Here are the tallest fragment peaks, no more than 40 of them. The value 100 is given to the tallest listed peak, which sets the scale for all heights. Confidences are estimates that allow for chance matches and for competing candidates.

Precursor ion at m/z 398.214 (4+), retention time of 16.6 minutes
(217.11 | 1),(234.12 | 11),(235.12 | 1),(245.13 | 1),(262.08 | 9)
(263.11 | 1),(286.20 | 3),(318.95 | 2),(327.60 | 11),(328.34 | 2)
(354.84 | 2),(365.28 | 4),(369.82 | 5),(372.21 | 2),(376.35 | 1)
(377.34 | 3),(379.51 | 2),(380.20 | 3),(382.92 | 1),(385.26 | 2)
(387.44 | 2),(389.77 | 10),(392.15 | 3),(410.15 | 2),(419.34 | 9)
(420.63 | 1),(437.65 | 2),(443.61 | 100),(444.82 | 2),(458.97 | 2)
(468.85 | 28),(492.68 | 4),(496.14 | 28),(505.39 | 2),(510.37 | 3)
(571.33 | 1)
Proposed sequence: [+229.1629]-NFYVEHPEVAR
Probability correct: 90%
Next best: nothing close
Modified residues: a TMT 6/10/11-plex tag on the N-terminus
Molecular formula: C70[13C]4H109N18[15N]O20
Calculated monoisotopic mass: 1588.8201 Da
Matched intensity: 16%
Backbone bonds with an ion: 3 of 10
From protein: Probable ATP-dependent RNA helicase DDX17 (Ddx17, Q501J6)
Position in protein: 54-64
Species: Mus musculus
Precursor neutral mass: 1588.827 Da
Stretches of unproven order: N1-Y3, E5-H6, P7-R11
Matched peaks: 286.20: y5++, 419.34: y7++, 468.85: y8++, 510.37: b6++

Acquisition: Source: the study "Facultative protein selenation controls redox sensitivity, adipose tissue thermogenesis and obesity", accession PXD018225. Species: Mus musculus. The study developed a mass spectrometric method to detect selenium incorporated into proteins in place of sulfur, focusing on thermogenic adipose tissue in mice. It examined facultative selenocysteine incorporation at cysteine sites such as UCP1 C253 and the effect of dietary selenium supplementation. enzyme=trypsin. Instrument = LTQ Orbitrap Velos; fragmentation = CID. Fragment tolerance: 0.5 m/z.